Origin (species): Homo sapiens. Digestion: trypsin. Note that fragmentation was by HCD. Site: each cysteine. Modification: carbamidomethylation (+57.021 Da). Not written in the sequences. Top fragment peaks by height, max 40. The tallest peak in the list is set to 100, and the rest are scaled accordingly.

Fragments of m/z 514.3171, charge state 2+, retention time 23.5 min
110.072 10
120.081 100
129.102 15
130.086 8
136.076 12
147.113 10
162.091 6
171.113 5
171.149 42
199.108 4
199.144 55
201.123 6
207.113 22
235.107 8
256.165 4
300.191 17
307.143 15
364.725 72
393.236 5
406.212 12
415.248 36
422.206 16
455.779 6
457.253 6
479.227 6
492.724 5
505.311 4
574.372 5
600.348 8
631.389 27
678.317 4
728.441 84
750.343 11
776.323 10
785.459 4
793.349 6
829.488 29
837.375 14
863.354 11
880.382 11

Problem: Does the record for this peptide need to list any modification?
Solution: No modifications to list.

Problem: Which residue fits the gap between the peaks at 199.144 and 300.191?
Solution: Gap 101.047: threonine (T), residue mass 101.048.

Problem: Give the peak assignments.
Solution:
147.113: y1
574.372: y5
631.389: y6
728.441: y7
364.725: y7^2
829.488: y8
415.248: y8^2
199.144: b2
300.191: b3
129.102: y1-H2O
130.086: y1-NH3
455.779: y9-H2O^2
171.149: a2
505.311: parent-H2O^2
171.113: int(TP-CO)
199.108: int(TP)
201.123: int(VT)

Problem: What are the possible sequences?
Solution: VVTPGASRLK
How sure: secure